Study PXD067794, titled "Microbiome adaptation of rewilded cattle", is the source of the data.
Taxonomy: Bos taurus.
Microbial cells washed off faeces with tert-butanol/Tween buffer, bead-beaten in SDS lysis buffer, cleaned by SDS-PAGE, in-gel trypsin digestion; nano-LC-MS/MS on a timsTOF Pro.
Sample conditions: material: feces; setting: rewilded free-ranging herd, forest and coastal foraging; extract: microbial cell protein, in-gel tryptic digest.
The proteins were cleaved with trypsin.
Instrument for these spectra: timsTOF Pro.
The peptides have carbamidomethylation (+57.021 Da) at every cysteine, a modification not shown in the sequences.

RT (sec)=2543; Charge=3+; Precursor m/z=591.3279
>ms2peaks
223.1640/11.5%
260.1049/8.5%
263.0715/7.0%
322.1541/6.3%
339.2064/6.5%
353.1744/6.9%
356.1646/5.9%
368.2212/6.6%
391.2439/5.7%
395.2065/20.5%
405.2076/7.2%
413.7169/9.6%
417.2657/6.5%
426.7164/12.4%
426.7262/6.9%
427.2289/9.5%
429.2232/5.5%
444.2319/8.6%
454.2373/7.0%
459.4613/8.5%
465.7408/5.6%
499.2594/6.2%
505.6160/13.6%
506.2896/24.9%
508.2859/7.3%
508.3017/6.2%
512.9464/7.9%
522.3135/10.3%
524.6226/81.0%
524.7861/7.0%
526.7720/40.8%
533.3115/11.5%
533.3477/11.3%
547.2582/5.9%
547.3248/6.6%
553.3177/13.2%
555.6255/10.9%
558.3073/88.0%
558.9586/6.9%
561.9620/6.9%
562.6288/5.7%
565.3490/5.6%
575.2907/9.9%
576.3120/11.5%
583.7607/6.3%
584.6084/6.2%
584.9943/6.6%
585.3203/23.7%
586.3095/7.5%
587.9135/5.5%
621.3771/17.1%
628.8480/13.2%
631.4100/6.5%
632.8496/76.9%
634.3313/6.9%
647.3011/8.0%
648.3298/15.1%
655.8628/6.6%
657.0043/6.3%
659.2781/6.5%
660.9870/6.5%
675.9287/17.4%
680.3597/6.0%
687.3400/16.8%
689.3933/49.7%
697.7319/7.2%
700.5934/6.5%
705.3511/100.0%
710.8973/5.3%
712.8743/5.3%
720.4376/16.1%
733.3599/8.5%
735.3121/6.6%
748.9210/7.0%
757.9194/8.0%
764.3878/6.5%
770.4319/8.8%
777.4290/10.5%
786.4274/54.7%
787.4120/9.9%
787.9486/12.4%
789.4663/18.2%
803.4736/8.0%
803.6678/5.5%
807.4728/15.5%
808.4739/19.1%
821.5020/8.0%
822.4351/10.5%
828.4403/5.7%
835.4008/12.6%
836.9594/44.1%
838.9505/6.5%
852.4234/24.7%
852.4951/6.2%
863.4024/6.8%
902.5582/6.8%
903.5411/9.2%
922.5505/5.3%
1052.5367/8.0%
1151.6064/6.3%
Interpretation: VTGHILVSLFGDKGNSK
Confidence: 99%
Elemental formula: C79H130N22O24
Explained intensity: 60%
Bonds covered: 13 of 16
Measured neutral mass: 1770.962 Da
Fragment matches:
mz,ion
405.2076,y4
533.3115,y5
648.3298,y6
705.3511,y7
353.1744,y7 2+
852.4234,y8
426.7164,y8 2+
1052.5367,y10
526.7720,y10 2+
1151.6064,y11
576.3120,y11 2+
632.8496,y12 2+
689.3933,y13 2+
757.9194,y14 2+
505.6160,y14 3+
786.4274,y15 2+
524.6226,y15 3+
836.9594,y16 2+
558.3073,y16 3+
395.2065,b4
508.2859,b5
621.3771,b6
720.4376,b7
807.4728,b8
687.3400,y7-H2O
835.4008,y8-NH3
748.9210,y14-H2O 2+
777.4290,y15-H2O 2+
828.4403,y16-NH3 2+
789.4663,b8-H2O
902.5582,b9-H2O
585.3203,precursor-H2O 3+